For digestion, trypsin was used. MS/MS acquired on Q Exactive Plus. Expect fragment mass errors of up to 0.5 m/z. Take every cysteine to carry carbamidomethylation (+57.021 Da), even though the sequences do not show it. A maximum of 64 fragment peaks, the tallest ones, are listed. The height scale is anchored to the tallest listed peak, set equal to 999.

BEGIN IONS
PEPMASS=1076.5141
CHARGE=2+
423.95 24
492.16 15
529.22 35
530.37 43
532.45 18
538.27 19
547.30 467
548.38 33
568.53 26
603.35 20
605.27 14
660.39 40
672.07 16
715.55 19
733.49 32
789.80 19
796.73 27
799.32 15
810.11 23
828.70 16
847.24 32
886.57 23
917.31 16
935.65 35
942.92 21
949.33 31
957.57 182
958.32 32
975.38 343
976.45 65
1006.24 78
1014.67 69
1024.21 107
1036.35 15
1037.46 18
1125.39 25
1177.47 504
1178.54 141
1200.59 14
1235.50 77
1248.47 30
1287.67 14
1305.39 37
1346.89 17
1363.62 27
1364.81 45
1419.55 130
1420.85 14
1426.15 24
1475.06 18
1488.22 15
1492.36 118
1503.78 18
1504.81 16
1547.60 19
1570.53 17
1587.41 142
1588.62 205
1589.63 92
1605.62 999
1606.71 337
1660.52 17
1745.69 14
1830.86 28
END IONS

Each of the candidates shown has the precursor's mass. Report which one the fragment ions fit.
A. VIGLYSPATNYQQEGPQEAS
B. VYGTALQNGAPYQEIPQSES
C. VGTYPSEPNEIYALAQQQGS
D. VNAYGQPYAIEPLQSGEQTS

B
Matched b and y ions stand at 1 for A, 20 for B, 4 for C and 0 for D.

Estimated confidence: 0.99
Assignments: y(5) 547.30 | y(6) 660.39 | y(8) 917.31 | y(10) 1177.47 | y(11) 1248.47 | y(12) 1305.39 | y(13) 1419.55 | b(7) 733.49 | b(8) 847.24 | b(10) 975.38 | b(12) 1235.50 | b(13) 1363.62 | b(14) 1492.36 | b(15) 1605.62 | b(17) 1830.86 | y(5)-H2O 529.22 | b(10)-H2O 957.57 | b(15)-NH3 1588.62 | y(5) isotope 548.38 | b(10) isotope 976.45 | y(10) isotope 1178.54 | b(15)-NH3 isotope 1589.63 | b(15) isotope 1606.71